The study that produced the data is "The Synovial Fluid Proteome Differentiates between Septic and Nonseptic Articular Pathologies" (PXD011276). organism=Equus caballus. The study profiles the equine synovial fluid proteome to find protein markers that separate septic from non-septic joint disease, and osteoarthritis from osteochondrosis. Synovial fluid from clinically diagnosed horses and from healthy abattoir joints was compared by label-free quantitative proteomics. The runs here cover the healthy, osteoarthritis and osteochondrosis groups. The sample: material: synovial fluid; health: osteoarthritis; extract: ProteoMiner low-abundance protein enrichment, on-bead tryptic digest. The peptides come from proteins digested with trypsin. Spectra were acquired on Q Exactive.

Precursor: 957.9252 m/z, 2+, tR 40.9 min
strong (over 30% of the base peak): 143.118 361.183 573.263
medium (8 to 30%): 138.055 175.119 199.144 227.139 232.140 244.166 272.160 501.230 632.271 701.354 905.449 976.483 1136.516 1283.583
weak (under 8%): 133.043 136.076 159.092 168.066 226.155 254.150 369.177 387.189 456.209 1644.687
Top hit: (+57.02)-ITDNMFC(+57.02)AGFKPDEGR
Confidence: 75%
Could also be: anything else (prob. 25%)
Observed mass: 1913.836 Da
Ions assigned: 143.118 is a1 | 361.183 is y3 | 573.263 is y5 | 501.230 is b4 | 632.271 is b5 | 232.140 is y2 | 905.449 is y8 | 1136.516 is y10 | 272.160 is b2 | 1283.583 is y11 | 175.119 is y1 | 701.354 is y6 | 244.166 is a2 | 976.483 is y9 | 387.189 is b3 | 369.177 is b3-H2O | 254.150 is b2-H2O | 226.155 is int(KP) | 133.043 is immonium C(cam)